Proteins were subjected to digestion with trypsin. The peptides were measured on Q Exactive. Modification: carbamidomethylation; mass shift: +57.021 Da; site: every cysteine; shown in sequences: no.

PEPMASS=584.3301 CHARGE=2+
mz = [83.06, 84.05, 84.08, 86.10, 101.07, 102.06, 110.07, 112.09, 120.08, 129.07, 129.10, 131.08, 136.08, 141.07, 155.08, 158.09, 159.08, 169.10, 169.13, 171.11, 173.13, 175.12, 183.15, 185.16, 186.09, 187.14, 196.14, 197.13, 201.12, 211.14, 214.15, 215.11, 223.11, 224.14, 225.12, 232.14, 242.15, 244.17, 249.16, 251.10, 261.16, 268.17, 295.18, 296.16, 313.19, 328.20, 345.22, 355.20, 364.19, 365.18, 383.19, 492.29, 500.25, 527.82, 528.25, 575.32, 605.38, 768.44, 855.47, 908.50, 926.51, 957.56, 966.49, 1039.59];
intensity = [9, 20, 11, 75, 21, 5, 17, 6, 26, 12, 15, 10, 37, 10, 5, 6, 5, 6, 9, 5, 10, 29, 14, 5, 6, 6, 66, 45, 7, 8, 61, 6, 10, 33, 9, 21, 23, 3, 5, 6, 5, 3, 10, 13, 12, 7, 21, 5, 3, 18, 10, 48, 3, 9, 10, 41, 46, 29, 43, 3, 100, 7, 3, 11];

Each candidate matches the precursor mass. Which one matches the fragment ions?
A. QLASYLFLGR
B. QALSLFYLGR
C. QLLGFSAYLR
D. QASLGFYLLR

Pick A, QLASYLFLGR. Matches (b and y ions) = 11 for A, 7 for B, 4 for C and 3 for D.

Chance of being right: 99%
Ion assignments:
imm. Q-NH3: 84.05
imm. L/I: 86.10
a1: 101.07
imm. R-NH3: 112.09
imm. F: 120.08
AS-CO internal: 131.08
imm. Y: 136.08
AS-H2O internal: 141.07
y1-NH3: 158.09
AS internal: 159.08
LG internal: 171.11
y1: 175.12
a2: 214.15
y2-NH3: 215.11
SY-CO internal: 223.11
b2-H2O: 224.14
b2-NH3: 225.12
y2: 232.14
b2: 242.15
SY internal: 251.10
LF internal: 261.16
b3-H2O: 295.18
b3-NH3: 296.16
b3: 313.19
y3-NH3: 328.20
y3: 345.22
SYL internal: 364.19
b4-NH3: 383.19
y4: 492.29
precursor-H2O++: 575.32
y5: 605.38
y6: 768.44
y7: 855.47
y8-H2O: 908.50
y8: 926.51
y9: 1039.59